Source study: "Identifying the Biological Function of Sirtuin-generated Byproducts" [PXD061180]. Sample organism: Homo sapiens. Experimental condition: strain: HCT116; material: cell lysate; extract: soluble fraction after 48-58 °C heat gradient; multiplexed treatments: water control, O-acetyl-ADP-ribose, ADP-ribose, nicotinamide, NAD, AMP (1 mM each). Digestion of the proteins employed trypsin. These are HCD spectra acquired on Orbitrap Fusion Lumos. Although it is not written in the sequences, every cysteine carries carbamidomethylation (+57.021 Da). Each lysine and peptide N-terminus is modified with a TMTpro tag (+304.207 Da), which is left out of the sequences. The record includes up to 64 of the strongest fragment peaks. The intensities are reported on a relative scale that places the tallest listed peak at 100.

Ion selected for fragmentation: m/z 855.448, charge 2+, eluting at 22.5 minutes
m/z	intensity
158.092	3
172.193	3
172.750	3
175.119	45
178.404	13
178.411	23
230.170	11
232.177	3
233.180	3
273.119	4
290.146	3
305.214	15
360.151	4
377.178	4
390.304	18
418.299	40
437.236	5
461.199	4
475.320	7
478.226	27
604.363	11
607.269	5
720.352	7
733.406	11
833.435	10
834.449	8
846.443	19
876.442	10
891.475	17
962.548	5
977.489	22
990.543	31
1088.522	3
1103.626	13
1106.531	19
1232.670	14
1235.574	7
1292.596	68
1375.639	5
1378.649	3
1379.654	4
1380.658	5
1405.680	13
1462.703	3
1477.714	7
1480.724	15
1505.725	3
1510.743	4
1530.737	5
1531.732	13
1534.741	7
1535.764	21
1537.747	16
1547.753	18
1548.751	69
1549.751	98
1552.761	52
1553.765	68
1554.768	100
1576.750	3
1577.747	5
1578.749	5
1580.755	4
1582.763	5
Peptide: IGEETGVIETSDR (confidence 0.99)
Elemental formula: C65[13C]7H121N17[15N]2O28 | Calculated monoisotopic mass: 1708.8804 Da | Explained intensity: 44% | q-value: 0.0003 | Measured neutral mass: 1708.881 Da
Peak assignments: 158.092 is y(1)-NH3, 175.119 is y(1), 273.119 is y(2)-NH3, 290.146 is y(2), 305.214 is intact tag, 360.151 is y(3)-NH3, 377.178 is y(3), 390.304 is a(1), 418.299 is b(1), 461.199 is y(4)-NH3, 475.320 is b(2), 478.226 is y(4), 604.363 is b(3), 607.269 is y(5), 720.352 is y(6), 733.406 is b(4), 834.449 is b(5), 846.443 is prec-H2O++, 876.442 is y(8), 891.475 is b(6), 962.548 is a(7), 977.489 is y(9), 990.543 is b(7), 1088.522 is y(10)-H2O, 1103.626 is b(8), 1106.531 is y(10), 1232.670 is b(9), 1235.574 is y(11), 1292.596 is y(12), 1535.764 is b(12)